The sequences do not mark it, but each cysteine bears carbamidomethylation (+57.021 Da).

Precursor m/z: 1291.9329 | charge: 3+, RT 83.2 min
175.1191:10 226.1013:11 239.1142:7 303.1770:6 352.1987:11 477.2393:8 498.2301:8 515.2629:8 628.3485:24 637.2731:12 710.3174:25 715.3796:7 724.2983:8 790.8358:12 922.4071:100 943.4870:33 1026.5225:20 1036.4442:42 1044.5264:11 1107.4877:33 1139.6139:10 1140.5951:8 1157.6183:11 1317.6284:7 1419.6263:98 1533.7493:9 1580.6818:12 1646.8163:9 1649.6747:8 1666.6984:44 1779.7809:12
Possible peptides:
1) THIYLSEVTLCTNLGGTSFISCPSQANPTSCSSGAR: 99%
Mods: only the fixed ones | Molecular formula: C161H257N47O58S3 | Calculated mass: 3872.7768 Da | Precursor error: +0.0 ppm | Explained intensity: 89% | Bond coverage: 19 of 35 | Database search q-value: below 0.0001 | Source protein: Uncharacterized protein (LOC101264531, A0A3Q7H6Y1) | Protein positions: 199-234 | Protein's organism: Solanum lycopersicum | Precursor neutral mass: 3872.777 Da
Fragment annotation: {"175.1191": "y1", "239.1142": "b2", "303.1770": "y3", "352.1987": "b3", "477.2393": "y5", "498.2301": "internal PSQAN", "515.2629": "b4", "628.3485": "b5", "637.2731": "y6", "710.3174": "y14++", "715.3796": "b6", "724.2983": "y7", "922.4071": "y9", "943.4870": "b8", "1026.5225": "b9-H2O", "1036.4442": "y10", "1044.5264": "b9", "1107.4877": "y11", "1139.6139": "b10-H2O", "1157.6183": "b10", "1419.6263": "y14", "1649.6747": "y16-NH3", "1666.6984": "y16", "1779.7809": "y17"}

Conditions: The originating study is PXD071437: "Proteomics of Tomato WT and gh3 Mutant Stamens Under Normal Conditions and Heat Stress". The sample analysed here came from Solanum lycopersicum. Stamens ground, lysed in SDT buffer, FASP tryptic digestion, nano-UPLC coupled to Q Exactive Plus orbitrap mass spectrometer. The sample: strain: Micro-Tom; material: stamens from 10 mm floral buds. Peptides were produced with trypsin as the protease.